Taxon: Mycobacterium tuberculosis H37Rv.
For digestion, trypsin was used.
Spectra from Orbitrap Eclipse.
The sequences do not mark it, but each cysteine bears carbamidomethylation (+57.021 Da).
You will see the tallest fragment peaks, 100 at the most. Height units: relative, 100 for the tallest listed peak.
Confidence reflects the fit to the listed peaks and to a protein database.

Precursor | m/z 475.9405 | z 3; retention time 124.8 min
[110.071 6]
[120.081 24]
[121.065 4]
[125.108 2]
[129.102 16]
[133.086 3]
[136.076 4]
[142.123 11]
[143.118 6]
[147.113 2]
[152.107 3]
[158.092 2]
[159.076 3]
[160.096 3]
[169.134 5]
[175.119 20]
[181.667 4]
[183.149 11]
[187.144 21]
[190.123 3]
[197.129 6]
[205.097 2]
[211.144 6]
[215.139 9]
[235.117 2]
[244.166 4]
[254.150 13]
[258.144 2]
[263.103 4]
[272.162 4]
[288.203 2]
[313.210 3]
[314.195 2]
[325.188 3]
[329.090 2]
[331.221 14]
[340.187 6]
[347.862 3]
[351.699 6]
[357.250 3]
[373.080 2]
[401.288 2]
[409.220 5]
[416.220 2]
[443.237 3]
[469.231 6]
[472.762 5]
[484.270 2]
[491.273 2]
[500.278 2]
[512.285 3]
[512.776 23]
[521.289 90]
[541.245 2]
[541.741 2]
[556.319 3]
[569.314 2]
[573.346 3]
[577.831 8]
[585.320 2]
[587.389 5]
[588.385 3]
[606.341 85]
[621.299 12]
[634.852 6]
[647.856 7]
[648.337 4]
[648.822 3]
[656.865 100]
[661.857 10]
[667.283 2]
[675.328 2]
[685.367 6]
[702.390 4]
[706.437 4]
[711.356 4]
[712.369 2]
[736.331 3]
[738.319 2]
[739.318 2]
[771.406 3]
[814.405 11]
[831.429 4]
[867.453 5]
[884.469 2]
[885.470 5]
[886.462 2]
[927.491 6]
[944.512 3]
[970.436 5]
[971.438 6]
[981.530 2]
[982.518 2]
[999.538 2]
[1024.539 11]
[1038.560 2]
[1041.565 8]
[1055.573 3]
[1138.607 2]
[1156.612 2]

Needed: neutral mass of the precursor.
Using (m/z − 1.00728) × 3, the mass is 1424.800 Da.

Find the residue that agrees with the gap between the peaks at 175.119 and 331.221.
The match is arginine (R): gap 156.102, residue mass 156.101.

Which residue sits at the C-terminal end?
That is arginine (R).

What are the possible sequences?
{"ITGLPLEEIERR": "99%"}

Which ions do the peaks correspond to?
175.119 -> y1; 331.221 -> y2; 573.346 -> y4; 702.390 -> y5; 351.699 -> y5 2+; 831.429 -> y6; 416.220 -> y6 2+; 944.512 -> y7; 472.762 -> y7 2+; 1041.565 -> y8; 521.289 -> y8 2+; 577.831 -> y9 2+; 606.341 -> y10 2+; 656.865 -> y11 2+; 215.139 -> b2; 272.162 -> b3; 158.092 -> y1-NH3; 313.210 -> y2-H2O; 314.195 -> y2-NH3; 443.237 -> y3-NH3; 556.319 -> y4-NH3; 685.367 -> y5-NH3; 814.405 -> y6-NH3; 927.491 -> y7-NH3; 1024.539 -> y8-NH3; 512.285 -> y8-H2O 2+; 512.776 -> y8-NH3 2+; 569.314 -> y9-NH3 2+; 647.856 -> y11-H2O 2+; 197.129 -> b2-H2O; 254.150 -> b3-H2O; 187.144 -> a2; 244.166 -> a3; 159.076 -> internal TG; 183.149 -> internal LP-CO; 211.144 -> internal LP; 340.187 -> internal PLE; 469.231 -> internal PLEE; 711.356 -> internal PLEEIE